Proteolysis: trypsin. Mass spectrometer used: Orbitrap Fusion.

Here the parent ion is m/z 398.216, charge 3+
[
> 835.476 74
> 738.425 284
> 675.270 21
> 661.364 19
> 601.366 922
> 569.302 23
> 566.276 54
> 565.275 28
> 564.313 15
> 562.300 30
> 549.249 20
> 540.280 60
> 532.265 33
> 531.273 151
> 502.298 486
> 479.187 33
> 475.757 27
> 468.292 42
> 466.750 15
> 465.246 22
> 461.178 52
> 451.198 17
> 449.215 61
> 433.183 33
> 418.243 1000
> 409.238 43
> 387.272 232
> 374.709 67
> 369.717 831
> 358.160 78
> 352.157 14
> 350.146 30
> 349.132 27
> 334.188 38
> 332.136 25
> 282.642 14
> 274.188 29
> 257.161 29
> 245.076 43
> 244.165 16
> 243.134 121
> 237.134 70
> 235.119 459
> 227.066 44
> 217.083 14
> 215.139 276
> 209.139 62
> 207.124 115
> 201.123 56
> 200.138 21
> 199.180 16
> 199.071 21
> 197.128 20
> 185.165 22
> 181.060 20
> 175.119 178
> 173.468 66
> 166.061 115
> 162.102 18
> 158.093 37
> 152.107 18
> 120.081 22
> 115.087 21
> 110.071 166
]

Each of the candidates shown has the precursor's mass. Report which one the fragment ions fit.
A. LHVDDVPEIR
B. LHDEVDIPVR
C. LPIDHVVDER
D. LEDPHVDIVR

Option D.

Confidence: very high
Ions assigned: 110.071 [imm H] | 158.093 [y1-NH3] | 175.119 [y1] | 207.124 [int. PH-CO] | 209.139 [int. HV-CO] | 215.139 [a2] | 217.083 [int. ED-CO] | 227.066 [int. ED-H2O] | 235.119 [int. PH] | 237.134 [int. HV] | 243.134 [b2] | 245.076 [int. ED] | 257.161 [y2-NH3] | 274.188 [y2] | 334.188 [int. PHV] | 350.146 [int. DPH] | 358.160 [b3] | 369.717 [y6²⁺] | 387.272 [y3] | 409.238 [y7-H2O²⁺] | 418.243 [y7²⁺] | 449.215 [int. DPHV] | 465.246 [int. HVDI] | 466.750 [y8-H2O²⁺] | 475.757 [y8²⁺] | 479.187 [int. EDPH] | 502.298 [y4] | 531.273 [y9-H2O²⁺] | 540.280 [y9²⁺] | 562.300 [int. PHVDI] | 601.366 [y5] | 661.364 [int. PHVDIV] | 738.425 [y6] | 835.476 [y7]